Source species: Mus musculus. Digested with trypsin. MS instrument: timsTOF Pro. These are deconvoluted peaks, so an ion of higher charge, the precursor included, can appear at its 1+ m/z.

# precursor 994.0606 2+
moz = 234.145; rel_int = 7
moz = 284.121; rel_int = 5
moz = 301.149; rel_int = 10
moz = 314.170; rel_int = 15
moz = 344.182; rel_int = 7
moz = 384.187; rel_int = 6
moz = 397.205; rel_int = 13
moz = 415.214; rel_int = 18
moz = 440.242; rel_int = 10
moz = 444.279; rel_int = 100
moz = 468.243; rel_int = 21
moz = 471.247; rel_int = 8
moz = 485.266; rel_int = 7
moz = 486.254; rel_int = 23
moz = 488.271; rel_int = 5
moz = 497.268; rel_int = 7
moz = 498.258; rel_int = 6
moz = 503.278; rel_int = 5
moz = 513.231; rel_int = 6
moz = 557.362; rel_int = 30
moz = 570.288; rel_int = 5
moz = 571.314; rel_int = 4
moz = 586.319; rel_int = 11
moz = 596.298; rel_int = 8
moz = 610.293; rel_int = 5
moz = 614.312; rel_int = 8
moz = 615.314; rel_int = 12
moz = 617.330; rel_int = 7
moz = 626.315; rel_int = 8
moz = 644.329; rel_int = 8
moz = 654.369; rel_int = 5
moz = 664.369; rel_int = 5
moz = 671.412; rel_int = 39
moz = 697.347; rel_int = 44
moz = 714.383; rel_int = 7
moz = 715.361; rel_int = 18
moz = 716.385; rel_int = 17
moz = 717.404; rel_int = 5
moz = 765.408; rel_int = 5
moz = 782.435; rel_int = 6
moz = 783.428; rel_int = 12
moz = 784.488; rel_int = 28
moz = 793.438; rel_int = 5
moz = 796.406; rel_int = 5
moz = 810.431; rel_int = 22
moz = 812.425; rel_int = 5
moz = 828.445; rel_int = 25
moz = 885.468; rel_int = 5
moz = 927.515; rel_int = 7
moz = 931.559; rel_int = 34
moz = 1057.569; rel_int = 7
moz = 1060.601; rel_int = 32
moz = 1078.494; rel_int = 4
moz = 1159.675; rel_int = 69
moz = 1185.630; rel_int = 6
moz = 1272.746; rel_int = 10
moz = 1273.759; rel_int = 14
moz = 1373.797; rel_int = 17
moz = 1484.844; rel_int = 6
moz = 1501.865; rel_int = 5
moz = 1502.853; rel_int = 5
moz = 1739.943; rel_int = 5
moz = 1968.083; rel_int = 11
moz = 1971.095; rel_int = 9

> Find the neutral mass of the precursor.
It comes to 1986.107 Da, via (m/z − 1.00728) × 2.

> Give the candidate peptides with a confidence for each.
ALETAQTIVEFLNLPISK, very high, 99%

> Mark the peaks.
[(444.279, "y4"), (1159.675, "y10"), (697.347, "b7-H2O"), (671.412, "y6"), (931.559, "y8"), (1060.601, "y9"), (557.362, "y5"), (784.488, "y7"), (828.445, "b8"), (486.254, "b5"), (810.431, "b8-H2O"), (468.243, "b5-H2O"), (415.214, "b4"), (715.361, "b7"), (1373.797, "y12"), (314.170, "b3"), (1273.759, "y11 isotope"), (397.205, "b4-H2O"), (586.319, "a6"), (301.149, "int. TAQ"), (1272.746, "y11"), (596.298, "b6-H2O"), (614.312, "b6"), (344.182, "int. LET"), (927.515, "b9"), (234.145, "y2"), (1484.844, "y13-NH3"), (1501.865, "y13")]

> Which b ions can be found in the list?
b3, b4, b5, b6, b7, b8 and b9.

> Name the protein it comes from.
Pseudouridine-5'-phosphatase (Pudp, Q9D5U5), residues 59 to 76.